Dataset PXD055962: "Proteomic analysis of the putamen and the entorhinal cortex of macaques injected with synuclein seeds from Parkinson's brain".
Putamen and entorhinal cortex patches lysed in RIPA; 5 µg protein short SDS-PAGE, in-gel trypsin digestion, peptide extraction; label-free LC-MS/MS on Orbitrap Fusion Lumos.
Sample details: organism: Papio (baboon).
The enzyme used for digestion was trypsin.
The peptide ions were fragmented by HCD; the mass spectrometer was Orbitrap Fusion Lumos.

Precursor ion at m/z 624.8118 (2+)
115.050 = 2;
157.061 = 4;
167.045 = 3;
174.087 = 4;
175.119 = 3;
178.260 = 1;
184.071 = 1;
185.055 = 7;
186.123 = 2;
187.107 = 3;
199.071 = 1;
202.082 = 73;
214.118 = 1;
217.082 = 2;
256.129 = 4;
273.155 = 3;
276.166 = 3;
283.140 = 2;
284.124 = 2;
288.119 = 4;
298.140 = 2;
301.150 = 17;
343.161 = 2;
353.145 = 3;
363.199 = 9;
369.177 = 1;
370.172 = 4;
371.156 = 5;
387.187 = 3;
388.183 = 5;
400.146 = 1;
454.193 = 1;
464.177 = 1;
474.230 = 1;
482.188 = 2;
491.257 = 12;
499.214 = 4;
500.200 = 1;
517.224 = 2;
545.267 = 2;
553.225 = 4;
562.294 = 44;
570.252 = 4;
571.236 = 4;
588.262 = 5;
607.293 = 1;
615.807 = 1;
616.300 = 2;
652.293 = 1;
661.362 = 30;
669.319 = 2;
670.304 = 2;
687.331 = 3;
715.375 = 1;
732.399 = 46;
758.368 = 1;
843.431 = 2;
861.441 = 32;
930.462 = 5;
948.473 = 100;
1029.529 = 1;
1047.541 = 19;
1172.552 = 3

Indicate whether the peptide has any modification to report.
No, there is none to report.

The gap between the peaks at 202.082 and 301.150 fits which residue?
Observed difference: 99.068. Matching residue: valine (V). Residue mass: 99.068.

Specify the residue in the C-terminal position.
R (arginine).

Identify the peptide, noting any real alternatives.
SNVSEAVAQSTR (confidence 0.99)

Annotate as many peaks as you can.
* 948.473 = y9
* 202.082 = b2
* 732.399 = y7
* 562.294 = y5
* 861.441 = y8
* 661.362 = y6
* 1047.541 = y10
* 301.150 = b3
* 491.257 = y4
* 363.199 = y3
* 185.055 = b2-NH3
* 588.262 = b6
* 930.462 = y9-H2O
* 388.183 = b4
* 371.156 = b4-NH3
* 174.087 = a2
* 571.236 = b6-NH3
* 499.214 = b5-H2O
* 370.172 = b4-H2O
* 570.252 = b6-H2O
* 288.119 = int. SEA
* 175.119 = y1
* 387.187 = int. VSEA
* 276.166 = y2
* 687.331 = b7
* 187.107 = int. VS
* 273.155 = a3
* 843.431 = y8-H2O
* 284.124 = b3-NH3
* 517.224 = b5
* 545.267 = y5-NH3
* 186.123 = int. NV-CO
* 670.304 = b7-NH3
* 616.300 = p-NH3++
* 217.082 = int. SE
* 669.319 = b7-H2O
* 283.140 = b3-H2O
* 184.071 = b2-H2O
* 500.200 = b5-NH3
* 214.118 = int. NV
* 474.230 = y4-NH3
* 758.368 = b8
* 715.375 = y7-NH3
* 199.071 = int. SE-H2O
* 1029.529 = y10-H2O
* 615.807 = p-H2O++

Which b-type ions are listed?
b2, b3, b4, b5, b6, b7 and b8.

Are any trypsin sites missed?
It has none.

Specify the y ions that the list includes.
y1, y2, y3, y4, y5, y6, y7, y8, y9 and y10.

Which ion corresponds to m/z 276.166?
m/z 276.166: y2, the last 2 residues (TR), charge 1+.